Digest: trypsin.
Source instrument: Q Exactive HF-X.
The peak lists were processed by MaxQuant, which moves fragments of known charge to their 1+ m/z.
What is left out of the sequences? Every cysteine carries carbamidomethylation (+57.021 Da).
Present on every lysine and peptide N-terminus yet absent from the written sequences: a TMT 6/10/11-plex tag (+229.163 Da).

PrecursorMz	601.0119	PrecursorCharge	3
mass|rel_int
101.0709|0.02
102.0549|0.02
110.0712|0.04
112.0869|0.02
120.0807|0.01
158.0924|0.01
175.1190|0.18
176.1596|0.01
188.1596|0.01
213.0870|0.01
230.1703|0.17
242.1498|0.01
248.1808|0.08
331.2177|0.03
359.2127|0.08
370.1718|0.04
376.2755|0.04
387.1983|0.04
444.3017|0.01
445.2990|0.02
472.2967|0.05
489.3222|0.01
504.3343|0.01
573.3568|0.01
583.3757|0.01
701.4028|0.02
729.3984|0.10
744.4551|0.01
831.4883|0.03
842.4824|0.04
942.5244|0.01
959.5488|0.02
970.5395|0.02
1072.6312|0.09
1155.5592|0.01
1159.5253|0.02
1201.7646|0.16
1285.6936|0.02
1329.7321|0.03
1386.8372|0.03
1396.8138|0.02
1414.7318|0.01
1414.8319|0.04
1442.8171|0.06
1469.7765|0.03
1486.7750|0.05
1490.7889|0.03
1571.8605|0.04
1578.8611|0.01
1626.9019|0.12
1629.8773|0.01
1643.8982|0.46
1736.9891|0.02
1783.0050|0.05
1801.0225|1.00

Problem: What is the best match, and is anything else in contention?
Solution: EIQELQSKPDR
Confidence in the match: 99%

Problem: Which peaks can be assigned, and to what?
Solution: y1 +R = 175.12, y3 +PD = 387.20, y4 +K = 744.46, y5 +S = 831.49, y6 +Q = 959.55, y7 +L = 1072.63, y9 +QE = 1329.73, y10 +I = 1442.82, b1 +E = 359.21, b2 +I = 472.30, b4 +QE = 729.40, b5 +L = 842.48, b6 +Q = 970.54, b8 +SK = 1414.83, b10 +PD = 1626.90, y1-NH3 = 158.09, y3-NH3 = 370.17, y6-NH3 = 942.52, b8-H2O = 1396.81, a1 = 331.22, a2 = 444.30, a4 = 701.40, a8 = 1386.84, precursor = 1801.02, internal QSK = 573.36, Imm-Q = 101.07, Imm-E = 102.05, Imm-R-NH3 = 112.09, intact tag = 230.17

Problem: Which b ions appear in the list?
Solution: b1, b2, b4, b5, b6, b8 and b10.

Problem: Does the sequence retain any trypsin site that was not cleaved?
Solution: No, none.

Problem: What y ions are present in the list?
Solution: y1, y3, y4, y5, y6, y7, y9 and y10.

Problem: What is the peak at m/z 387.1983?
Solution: The ion observed at m/z 387.1983 is y3. It represents the last 3 residues (PDR), charge 1+.